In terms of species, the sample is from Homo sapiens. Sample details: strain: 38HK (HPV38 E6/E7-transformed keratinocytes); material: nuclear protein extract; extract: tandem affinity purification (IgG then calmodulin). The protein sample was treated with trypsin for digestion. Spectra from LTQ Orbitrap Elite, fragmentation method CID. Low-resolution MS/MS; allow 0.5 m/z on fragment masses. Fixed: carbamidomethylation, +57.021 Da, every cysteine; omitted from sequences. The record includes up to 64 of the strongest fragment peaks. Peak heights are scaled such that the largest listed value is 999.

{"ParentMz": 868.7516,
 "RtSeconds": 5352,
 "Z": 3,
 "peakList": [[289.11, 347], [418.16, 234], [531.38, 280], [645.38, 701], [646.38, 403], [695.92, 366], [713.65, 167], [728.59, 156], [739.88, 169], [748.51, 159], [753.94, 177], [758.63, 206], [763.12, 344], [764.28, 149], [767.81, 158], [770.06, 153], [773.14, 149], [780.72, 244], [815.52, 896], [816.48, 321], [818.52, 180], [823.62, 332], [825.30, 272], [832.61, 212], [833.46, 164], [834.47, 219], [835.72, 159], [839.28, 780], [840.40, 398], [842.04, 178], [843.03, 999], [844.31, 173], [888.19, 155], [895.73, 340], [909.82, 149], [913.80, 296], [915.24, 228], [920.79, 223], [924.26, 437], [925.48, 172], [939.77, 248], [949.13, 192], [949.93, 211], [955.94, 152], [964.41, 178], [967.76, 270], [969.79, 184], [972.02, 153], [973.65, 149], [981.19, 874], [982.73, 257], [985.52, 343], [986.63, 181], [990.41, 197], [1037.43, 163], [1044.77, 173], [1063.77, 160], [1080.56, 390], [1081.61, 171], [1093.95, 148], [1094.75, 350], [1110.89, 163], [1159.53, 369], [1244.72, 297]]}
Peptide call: FVTCDAEGTVYFTQGLGLNLENR (prob. 0.99)
Chemical formula: C114H174N30O38S | Calculated mass: 2603.2326 Da | Backbone bonds with an ion: 12 of 22 | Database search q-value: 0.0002 | Taxon: Homo sapiens | Measured neutral mass: 2603.233 Da | Order not shown by the fragments: F1-A6, G8-V10, Y11-F12, T13-Q14, N22-R23
Identified fragments:
  289.11 y2
  418.16 y3
  531.38 y4
  645.38 y5
  695.92 b12^2+
  758.63 y6
  763.12 y13^2+
  815.52 y7
  816.48 y7 iso1
  823.62 b7
  839.28 b15^2+
  895.73 b16^2+
  924.26 b17^2+
  955.94 y17^2+
  985.52 y9
  986.63 y9 iso1
  1037.43 b19^2+
  1080.56 b10
  1081.61 b10 iso1
  1093.95 b20^2+